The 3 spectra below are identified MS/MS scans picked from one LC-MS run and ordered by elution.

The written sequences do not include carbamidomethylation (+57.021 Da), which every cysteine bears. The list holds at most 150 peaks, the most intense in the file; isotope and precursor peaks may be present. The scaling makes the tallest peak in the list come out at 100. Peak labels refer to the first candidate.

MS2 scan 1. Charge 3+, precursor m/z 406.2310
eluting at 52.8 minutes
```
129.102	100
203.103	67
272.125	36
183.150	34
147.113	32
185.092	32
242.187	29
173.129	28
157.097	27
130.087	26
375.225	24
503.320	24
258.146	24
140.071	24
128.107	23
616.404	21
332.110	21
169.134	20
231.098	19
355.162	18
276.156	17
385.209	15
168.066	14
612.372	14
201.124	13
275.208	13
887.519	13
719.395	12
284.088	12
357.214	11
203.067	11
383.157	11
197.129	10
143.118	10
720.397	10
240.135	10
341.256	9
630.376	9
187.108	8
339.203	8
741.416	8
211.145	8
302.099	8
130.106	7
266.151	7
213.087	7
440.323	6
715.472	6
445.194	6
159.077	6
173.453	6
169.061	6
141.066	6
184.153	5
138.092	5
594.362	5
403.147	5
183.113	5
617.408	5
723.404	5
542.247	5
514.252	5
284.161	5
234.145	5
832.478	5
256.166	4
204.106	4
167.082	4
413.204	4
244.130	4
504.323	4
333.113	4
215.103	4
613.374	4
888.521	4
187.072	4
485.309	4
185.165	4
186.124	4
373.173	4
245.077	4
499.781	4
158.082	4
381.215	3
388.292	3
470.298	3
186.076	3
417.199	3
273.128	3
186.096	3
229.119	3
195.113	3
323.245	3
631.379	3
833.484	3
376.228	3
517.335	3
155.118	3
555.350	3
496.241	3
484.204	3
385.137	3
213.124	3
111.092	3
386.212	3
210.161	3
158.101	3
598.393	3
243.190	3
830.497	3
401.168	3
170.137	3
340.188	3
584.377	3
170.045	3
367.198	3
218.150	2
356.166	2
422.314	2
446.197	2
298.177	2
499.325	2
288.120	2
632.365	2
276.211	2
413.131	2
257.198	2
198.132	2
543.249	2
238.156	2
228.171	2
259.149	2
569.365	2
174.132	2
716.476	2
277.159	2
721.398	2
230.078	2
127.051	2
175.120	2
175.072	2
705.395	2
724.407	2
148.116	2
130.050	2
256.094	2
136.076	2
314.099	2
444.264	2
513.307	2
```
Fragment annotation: 147.113: y1 +K | 276.156: y2 +E | 375.225: y3 +V | 503.320: y4 +K | 616.404: y5 +L | 715.472: y6 +V | 830.497: y7 +D | 887.519: y8 +G | 444.264: y8++ | 201.124: b2 +VT | 129.102: y1-H2O | 130.087: y1-NH3 | 258.146: y2-H2O | 357.214: y3-H2O | 485.309: y4-H2O | 598.393: y5-H2O | 499.781: y9-H2O++ | 183.113: b2-H2O | 484.204: b5-H2O | 173.129: a2 | 272.125: int. GDV | 284.088: int. EGD-H2O | 288.120: int. TEG | 302.099: int. EGD | 341.256: int. VLK | 385.209: int. GDVL | 401.168: int. EGDV | 403.147: int. TEGD | 440.323: int. VLKV | 470.298: int. LKVE | 130.106: y1-H2O isotope | 148.116: y1 isotope | 174.132: a2 isotope | 259.149: y2-H2O isotope | 273.128: int. GDV isotope | 277.159: y2 isotope | 376.228: y3 isotope | 386.212: int. GDVL isotope | 504.323: y4 isotope | 617.408: y5 isotope | 716.476: y6 isotope | 888.521: y8 isotope
First choice: VTEGDVLKVEK
Confidence in the match: confident, 99%
Theoretical neutral mass: 1215.6711 Da
Precursor error: +0.1 ppm
Observed mass: 1215.671 Da
Likely co-fragmented peptide: SPVPISDEIKK/3 at m/z 404.90, with 185.092: b2 | 275.208: y2 | 284.161: b3 | 381.215: b4 | 388.292: y3 | 517.335: y4 | 632.365: y5 | 719.395: y6 | 832.478: y7

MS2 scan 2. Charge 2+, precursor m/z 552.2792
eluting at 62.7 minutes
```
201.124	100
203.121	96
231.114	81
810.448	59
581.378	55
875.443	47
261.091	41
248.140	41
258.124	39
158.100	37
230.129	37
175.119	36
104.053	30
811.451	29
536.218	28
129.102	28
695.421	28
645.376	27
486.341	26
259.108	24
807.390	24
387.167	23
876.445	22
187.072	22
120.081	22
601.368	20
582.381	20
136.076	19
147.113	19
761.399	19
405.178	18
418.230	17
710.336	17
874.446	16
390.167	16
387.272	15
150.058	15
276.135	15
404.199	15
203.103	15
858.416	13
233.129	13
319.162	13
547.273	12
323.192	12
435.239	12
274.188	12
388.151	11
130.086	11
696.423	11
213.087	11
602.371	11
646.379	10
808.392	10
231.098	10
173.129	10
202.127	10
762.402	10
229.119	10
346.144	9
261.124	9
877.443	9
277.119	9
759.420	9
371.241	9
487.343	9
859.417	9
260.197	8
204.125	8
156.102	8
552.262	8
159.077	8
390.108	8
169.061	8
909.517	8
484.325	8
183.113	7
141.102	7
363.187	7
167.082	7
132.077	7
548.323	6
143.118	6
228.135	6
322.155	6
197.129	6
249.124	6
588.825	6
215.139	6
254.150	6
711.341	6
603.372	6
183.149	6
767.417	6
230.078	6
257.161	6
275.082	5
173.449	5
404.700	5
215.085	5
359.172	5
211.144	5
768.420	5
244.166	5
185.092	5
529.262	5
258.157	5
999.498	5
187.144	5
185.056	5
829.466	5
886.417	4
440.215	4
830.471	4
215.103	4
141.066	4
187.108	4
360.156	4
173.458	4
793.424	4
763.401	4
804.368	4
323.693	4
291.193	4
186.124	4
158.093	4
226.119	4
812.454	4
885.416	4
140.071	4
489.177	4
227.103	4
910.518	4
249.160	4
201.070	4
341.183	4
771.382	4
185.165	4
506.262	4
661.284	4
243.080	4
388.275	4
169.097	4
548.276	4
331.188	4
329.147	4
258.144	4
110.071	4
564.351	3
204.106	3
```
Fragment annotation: 175.119: y1 +R | 274.188: y2 +V | 387.272: y3 +I | 486.341: y4 +V | 601.368: y5 +D | 761.399: y6 +C | 875.443: y7 +N | 229.119: b2 +DI | 158.093: y1-NH3 | 257.161: y2-NH3 | 858.416: y7-NH3 | 201.124: a2 | 202.127: a2 isotope | 388.275: y3 isotope | 487.343: y4 isotope | 602.371: y5 isotope | 603.372: y5 2nd isotope | 762.402: y6 isotope | 763.401: y6 2nd isotope | 859.417: y7-NH3 isotope | 876.445: y7 isotope | 877.443: y7 2nd isotope
First choice: DINCDVIVR
Confidence in the match: confident, 99%
Theoretical neutral mass: 1102.5441 Da
Precursor error: -0.2 ppm
Observed mass: 1102.544 Da
Likely co-fragmented peptide: MVDNPIIM(ox)R/2 at m/z 552.78, with 322.155: y2 | 346.144: b3 | 435.239: y3 | 548.323: y4 | 645.376: y5 | 759.420: y6 | 874.446: y7

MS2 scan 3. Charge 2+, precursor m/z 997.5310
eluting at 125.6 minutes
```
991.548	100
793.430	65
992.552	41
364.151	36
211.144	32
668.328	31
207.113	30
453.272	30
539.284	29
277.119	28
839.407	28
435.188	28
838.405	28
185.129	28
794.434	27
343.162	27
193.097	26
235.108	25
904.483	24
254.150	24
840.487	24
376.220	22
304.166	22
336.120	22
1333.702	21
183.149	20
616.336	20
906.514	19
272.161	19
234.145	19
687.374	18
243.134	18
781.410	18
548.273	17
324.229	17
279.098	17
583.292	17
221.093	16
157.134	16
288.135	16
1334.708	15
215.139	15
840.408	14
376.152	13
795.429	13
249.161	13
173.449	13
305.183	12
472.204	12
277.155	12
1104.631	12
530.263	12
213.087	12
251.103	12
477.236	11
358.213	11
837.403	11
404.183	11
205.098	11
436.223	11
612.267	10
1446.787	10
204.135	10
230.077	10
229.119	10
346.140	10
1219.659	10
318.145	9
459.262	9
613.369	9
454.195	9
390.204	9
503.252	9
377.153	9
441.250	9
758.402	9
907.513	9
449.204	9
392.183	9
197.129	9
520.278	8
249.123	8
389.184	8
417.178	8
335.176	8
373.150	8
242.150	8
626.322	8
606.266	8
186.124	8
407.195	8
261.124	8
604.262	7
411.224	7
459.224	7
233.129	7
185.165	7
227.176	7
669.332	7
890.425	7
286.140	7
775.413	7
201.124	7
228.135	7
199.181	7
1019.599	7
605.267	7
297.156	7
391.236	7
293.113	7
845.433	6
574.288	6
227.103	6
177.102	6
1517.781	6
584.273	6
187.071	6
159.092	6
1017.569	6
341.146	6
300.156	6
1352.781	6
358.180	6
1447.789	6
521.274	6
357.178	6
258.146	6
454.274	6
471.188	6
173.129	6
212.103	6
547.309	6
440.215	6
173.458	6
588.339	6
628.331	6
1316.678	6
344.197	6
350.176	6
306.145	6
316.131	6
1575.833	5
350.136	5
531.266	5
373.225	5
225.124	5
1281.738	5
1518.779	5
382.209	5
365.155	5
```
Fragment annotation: 234.145: y2 +SK | 305.183: y3 +A | 376.220: y4 +A | 539.284: y5 +Y | 668.328: y6 +E | 781.410: y7 +I | 991.548: y9 +PL | 1104.631: y10 +I | 1219.659: y11 +D | 1333.702: y12 +N | 1446.787: y13 +I | 1575.833: y14 +E | 185.129: b2 +IA | 272.161: b3 +S | 548.273: b5 +FE | 890.425: b8 +IND | 358.213: y4-H2O | 521.274: y5-H2O | 1316.678: y12-NH3 | 254.150: b3-H2O | 530.263: b5-H2O | 157.134: a2 | 520.278: a5 | 288.135: int. ASF-H2O | 306.145: int. ASF | 324.229: int. IPL | 343.162: int. IND | 346.140: int. SFE-H2O | 357.178: int. EIN | 364.151: int. SFE | 390.204: int. FEI | 435.188: int. ASFE | 440.215: int. NDIP | 453.272: int. PLIE | 472.204: int. EIND | 477.236: int. SFEI | 616.336: int. PLIEY | 687.374: int. PLIEYA | 365.155: int. SFE isotope | 454.274: int. PLIE isotope | 531.266: b5-H2O isotope | 669.332: y6 isotope | 992.552: y9 isotope | 1334.708: y12 isotope | 1447.789: y13 isotope
First choice: IASFEINDIPLIEYAASK
Confidence in the match: confident, 99%
Theoretical neutral mass: 1993.0408 Da
Precursor error: +3.3 ppm
Observed mass: 1993.047 Da

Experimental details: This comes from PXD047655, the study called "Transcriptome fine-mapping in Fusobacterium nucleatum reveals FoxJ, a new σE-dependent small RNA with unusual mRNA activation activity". Taxon: Fusobacterium nucleatum subsp. nucleatum ATCC 23726. Experimental condition: strain: ATCC 23726; material: cells; genome: NZ_CP028109.1. Proteins were cut into peptides with trypsin. Run on Orbitrap Fusion, fragmented with HCD.